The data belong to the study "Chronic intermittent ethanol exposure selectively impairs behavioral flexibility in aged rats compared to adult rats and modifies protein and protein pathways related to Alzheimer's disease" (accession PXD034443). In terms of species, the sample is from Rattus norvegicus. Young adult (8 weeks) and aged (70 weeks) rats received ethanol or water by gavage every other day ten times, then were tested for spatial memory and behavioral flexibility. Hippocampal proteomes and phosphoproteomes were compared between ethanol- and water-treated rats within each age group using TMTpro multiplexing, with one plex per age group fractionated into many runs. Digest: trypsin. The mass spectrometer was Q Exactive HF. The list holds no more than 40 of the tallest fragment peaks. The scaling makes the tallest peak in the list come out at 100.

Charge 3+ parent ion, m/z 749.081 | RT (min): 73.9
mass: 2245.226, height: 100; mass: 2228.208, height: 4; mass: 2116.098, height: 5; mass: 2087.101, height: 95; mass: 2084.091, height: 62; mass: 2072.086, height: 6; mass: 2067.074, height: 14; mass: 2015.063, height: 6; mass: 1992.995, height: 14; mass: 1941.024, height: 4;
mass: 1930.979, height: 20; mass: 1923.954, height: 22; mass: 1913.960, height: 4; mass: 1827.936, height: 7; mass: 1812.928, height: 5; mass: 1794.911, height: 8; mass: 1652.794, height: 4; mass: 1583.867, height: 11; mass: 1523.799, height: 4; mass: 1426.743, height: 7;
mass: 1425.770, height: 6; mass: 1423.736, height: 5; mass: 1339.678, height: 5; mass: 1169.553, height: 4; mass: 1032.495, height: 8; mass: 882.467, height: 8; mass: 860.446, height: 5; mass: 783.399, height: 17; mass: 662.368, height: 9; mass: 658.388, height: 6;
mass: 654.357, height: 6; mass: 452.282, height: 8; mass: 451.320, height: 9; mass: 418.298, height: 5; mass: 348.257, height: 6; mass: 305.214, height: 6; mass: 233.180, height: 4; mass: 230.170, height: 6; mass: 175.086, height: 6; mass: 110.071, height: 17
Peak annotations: nothing assigned
Proposed sequence: no confident match
Measured neutral mass: 2244.221 Da